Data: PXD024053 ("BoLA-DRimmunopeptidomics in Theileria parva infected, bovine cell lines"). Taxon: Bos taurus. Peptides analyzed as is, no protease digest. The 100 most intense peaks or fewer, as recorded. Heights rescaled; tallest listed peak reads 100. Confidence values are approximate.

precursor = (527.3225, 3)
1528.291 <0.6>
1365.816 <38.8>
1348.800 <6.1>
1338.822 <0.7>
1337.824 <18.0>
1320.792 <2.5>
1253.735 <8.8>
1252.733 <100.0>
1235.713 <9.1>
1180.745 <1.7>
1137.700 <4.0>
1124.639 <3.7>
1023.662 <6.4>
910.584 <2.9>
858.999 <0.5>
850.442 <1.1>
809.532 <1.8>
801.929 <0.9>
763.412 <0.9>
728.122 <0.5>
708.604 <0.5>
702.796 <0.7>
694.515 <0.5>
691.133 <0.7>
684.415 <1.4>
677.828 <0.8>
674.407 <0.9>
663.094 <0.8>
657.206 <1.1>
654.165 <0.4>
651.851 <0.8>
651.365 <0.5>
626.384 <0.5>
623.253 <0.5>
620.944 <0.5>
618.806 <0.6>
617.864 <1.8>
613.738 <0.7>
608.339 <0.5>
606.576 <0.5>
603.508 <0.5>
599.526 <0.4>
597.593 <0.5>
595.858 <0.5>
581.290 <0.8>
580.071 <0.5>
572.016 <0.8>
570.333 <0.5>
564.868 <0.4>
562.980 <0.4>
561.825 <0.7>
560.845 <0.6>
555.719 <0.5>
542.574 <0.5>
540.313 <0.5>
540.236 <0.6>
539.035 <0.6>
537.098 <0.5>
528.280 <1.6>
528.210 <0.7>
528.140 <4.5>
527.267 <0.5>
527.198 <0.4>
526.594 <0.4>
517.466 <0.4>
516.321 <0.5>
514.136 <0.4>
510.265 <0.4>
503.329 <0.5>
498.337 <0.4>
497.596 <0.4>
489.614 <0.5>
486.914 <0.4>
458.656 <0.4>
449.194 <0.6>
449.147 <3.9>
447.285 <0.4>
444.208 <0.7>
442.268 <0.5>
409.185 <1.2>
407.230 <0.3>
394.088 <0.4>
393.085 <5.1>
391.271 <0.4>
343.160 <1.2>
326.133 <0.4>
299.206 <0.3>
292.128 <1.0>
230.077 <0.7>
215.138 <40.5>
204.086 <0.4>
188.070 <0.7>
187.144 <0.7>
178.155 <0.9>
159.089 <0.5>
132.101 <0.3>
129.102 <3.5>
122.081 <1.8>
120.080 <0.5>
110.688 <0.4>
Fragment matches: 215.138 = y2 +PV, 299.206 = b3 +KGI, 809.532 = b7, 910.584 = b8 +T, 1023.662 = b9 +I, 1137.700 = b10 +N, 1252.733 = b11 +D, 1365.816 = b12 +L, 447.285 = b8-NH3++, 503.329 = b9-H2O++, 560.845 = b10-NH3++, 1235.713 = b11-NH3, 617.864 = b11-H2O++, 1348.800 = b12-NH3, 674.407 = b12-H2O++, 1337.824 = a12, 230.077 = int ND, 343.160 = int IND, 444.208 = int TIND, 1253.735 = b11 isotope, 1338.822 = a12 isotope
Proposed peptide: KGILRQITINDLPV
Probability correct: 0.45
Runners-up: KGILRQITLNDLPV (0.45)
The sequence fits with Ile and with Leu.
Precursor neutral mass: 1578.946 Da